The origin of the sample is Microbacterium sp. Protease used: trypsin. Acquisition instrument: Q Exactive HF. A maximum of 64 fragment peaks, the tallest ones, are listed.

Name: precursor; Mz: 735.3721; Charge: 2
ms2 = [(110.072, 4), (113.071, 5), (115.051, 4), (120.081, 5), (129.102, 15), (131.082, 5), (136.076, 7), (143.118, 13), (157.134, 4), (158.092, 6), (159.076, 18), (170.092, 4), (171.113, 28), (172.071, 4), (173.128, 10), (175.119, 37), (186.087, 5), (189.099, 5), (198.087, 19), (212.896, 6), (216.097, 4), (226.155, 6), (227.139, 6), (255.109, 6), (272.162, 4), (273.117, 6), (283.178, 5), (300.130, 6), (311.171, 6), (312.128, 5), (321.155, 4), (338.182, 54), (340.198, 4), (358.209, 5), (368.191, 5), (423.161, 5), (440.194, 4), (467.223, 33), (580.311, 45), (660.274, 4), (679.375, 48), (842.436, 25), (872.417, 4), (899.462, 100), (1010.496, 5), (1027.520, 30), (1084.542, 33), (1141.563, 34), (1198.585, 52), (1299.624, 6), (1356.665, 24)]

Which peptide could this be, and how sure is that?
IGTGGGQGYVLEYR (prob. 99%)

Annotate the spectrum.
115.051  GG internal
131.082  GT-CO internal
136.076  immonium Y
143.118  a2
158.092  y1-NH3
159.076  GT internal
171.113  b2
172.071  GGG internal
175.119  y1
186.087  GQ internal
198.087  GTG-H2O internal
216.097  GTG internal
272.162  b3
273.117  GTGG internal
300.130  GGGQ internal
311.171  b4-H2O
321.155  y2-NH3
338.182  y2
368.191  b5-H2O
467.223  y3
580.311  y4
679.375  y5
842.436  y6
872.417  b10-H2O
899.462  y7
1010.496  y8-NH3
1027.520  y8
1084.542  y9
1141.563  y10
1198.585  y11
1299.624  y12
1356.665  y13

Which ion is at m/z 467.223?
m/z 467.223 corresponds to y3, i.e. the last 3 residues (EYR), charge 1+.

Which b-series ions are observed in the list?
b2 and b3.